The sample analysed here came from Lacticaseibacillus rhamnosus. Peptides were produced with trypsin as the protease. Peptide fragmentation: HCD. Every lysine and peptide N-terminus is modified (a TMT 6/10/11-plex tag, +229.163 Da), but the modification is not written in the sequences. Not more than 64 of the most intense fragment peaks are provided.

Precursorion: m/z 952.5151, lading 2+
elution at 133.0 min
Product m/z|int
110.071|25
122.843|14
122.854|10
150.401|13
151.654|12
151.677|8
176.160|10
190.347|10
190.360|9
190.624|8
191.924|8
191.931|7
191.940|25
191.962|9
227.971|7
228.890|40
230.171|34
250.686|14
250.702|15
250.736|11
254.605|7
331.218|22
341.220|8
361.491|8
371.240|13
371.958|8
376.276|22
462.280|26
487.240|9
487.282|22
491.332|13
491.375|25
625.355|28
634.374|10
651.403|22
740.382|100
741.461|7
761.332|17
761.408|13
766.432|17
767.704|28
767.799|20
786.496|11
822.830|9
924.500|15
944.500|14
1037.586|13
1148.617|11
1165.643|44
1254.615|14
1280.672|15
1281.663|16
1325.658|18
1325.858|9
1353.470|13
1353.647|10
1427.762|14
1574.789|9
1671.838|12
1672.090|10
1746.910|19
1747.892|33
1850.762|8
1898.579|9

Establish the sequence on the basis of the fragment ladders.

Neutral mass 1903.016 Da (precursor m/z 952.5151, 2+).

Reading the y ions from the C-terminus, with water plus a proton (19.018) as the start:
y1 376.276: +357.258 = K(+229.16)
y3 651.403: +275.127 = a gap (could be F + Q, in either order)
y4 766.432: +115.029 = D
y6 924.500: +158.068 = a gap (could be A + S, or G + T, in either order)
y7 1037.586: +113.086 = L/I
y8 1165.643: +128.057 = Q
Remainder from the last y ion to MH+: 738.38 = a stretch of undetermined residues

b ladder, starting at 1.007 for a proton, read from the N-terminus:
b1 331.218: +330.211 = T with the terminal +229.16
b3 625.355: +294.137 = a mass that would fit F + F

Across the two ladders, b 625.355 to the complement of y 1165.643: 114.03 = N

Reading, N- to C-terminus: T[gap 294.137]NQL[gap 158.068]D[gap 275.127]K (unresolved stretches are given as masses). L stands for leucine or isoleucine, which have the same mass.

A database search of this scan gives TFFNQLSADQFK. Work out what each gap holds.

Gap 294.137 -> FF (294.137)
Gap 158.068 -> SA (158.069)
Gap 275.127 -> QF (275.127)
The peptide's calculated mass is 1903.025 Da.

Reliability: probable, 90%
Ions assigned:
230.171	cleaved tag
331.218	b1
376.276	y1
625.355	b3
634.374	y3-17
651.403	y3
766.432	y4
924.500	y6
1037.586	y7
1148.617	y8-17
1165.643	y8